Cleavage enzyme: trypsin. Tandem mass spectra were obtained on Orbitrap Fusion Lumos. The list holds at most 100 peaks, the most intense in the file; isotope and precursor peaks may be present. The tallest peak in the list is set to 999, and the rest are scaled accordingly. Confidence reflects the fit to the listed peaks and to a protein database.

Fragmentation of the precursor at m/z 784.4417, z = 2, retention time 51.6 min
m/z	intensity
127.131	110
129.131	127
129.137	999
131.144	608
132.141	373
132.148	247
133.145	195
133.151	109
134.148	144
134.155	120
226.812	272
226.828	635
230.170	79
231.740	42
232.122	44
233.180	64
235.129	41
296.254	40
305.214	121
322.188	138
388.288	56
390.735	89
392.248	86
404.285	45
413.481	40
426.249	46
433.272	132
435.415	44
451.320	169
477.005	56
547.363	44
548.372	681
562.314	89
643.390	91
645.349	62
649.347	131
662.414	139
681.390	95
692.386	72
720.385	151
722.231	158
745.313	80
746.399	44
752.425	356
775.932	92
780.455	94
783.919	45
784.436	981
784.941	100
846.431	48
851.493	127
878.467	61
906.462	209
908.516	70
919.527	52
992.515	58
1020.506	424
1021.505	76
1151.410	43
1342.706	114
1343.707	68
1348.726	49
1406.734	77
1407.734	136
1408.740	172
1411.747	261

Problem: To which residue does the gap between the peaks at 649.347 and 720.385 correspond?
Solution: Delta = 71.038; match: alanine (A) (residue mass 71.037).

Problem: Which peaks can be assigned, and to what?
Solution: 127.13 is tag reporter, 129.13 is tag reporter, 129.14 is tag reporter, 131.14 is tag reporter, 132.14 is tag reporter, 132.15 is tag reporter, 133.15 is tag reporter, 133.15 is tag reporter, 134.15 is tag reporter, 134.16 is tag reporter, 305.21 is intact tag, 433.27 is b1, 451.32 is y1, 548.37 is y2, 562.31 is b2, 649.35 is b3, 662.41 is y3, 692.39 is a4, 720.39 is b4, 775.93 is precursor-NH3++, 784.44 is precursor++, 784.94 is precursor++ isotope, 878.47 is a5, 906.46 is b5, 919.53 is y5, 992.52 is a6, 1020.51 is b6, 1021.51 is b6 isotope

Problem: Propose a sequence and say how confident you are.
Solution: [+304.2071]-QESAWNPK[+304.2071]
Confidence: 99%

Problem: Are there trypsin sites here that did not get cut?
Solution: None.

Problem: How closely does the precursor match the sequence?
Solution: The error is +2.4 ppm relative to the theoretical m/z of 784.4398.

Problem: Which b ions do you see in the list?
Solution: b1, b2, b3, b4, b5 and b6.

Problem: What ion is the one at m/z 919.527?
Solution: The ion observed at m/z 919.527 is y5. It represents the last 5 residues (AWNPK), charge 1+.